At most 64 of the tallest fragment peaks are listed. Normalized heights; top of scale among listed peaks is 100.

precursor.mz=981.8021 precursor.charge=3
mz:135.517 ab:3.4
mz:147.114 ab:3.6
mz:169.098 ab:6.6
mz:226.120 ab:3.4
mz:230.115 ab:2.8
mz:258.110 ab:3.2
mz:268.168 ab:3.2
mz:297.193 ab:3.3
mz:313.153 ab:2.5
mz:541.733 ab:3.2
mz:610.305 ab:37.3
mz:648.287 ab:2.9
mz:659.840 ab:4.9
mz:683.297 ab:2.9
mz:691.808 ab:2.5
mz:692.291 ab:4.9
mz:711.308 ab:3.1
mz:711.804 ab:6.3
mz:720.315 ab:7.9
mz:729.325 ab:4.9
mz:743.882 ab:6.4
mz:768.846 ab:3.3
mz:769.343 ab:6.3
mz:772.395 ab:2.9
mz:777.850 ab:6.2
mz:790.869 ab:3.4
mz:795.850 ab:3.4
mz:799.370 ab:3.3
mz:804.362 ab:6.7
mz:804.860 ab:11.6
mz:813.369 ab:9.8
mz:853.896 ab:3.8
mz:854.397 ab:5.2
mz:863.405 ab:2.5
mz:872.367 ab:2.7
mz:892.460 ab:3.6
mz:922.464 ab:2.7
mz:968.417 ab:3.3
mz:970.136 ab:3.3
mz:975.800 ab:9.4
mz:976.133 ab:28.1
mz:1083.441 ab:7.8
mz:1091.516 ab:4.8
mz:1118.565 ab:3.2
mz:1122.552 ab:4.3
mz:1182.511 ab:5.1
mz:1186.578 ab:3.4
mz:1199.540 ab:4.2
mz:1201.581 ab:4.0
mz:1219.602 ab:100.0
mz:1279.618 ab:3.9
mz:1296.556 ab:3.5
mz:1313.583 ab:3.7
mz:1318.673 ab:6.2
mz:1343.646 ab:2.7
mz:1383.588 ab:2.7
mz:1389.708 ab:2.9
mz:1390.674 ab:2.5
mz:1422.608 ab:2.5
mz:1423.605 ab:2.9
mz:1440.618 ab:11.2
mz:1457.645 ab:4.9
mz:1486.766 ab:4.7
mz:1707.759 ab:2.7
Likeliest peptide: QEEGGAHYLDVNSGPAVPTEERPEAYK - 99%
PTMs: none
Theoretical neutral mass: 2942.3682 Da
Intensity explained: 87%
Backbone bonds with an ion: 14 of 26
From protein: Dihydropteroate synthase, DHPS (DEACI_1300, A0A8S0XC08)
Taxon: Acididesulfobacillus acetoxydans
Matched peaks: y1 (147.114), int(PA) (169.098), int(GPA) (226.120), a2 (230.115), b2 (258.110), int(PAV) (268.168), int(SGPA) (313.153), b10-H2O++ (541.733), y10++ (610.305), b12-H2O++ (648.287), y11++ (659.840), b13-H2O++ (691.808), b13-NH3++ (692.291), b14-H2O++ (720.315), b14++ (729.325), y13++ (743.882), b15-H2O++ (768.846), b15-NH3++ (769.343), y14++ (772.395), b15++ (777.850), b16-H2O++ (804.362), b16-NH3++ (804.860), b16++ (813.369), b17-H2O++ (853.896), b17-NH3++ (854.397), b8 (872.367), y7 (892.460), y17++ (922.464), b9-NH3 (968.417), prec-H2O+++ (975.800), prec-NH3+++ (976.133), b10-NH3 (1083.441), y9 (1122.552), b11-NH3 (1182.511), y21++ (1186.578), b11 (1199.540), y10-H2O (1201.581), y10 (1219.602), b12-NH3 (1296.556), b12 (1313.583), y11 (1318.673), y25++ (1343.646), b13-NH3 (1383.588), y12 (1389.708), b14-NH3 (1440.618), b14 (1457.645), y13 (1486.766), b17-NH3 (1707.759)

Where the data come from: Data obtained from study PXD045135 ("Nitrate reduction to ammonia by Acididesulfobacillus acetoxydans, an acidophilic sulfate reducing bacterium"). Sample from Acididesulfobacillus acetoxydans. Experimental condition: strain: DSM 29876; material: cells; medium: anoxic basal medium with glycerol and yeast extract; time: mid-exponential phase; treatment: nitrate as electron acceptor (20 mM nitrate). The protease here was trypsin. Spectra were recorded on Orbitrap Exploris 480 using HCD fragmentation.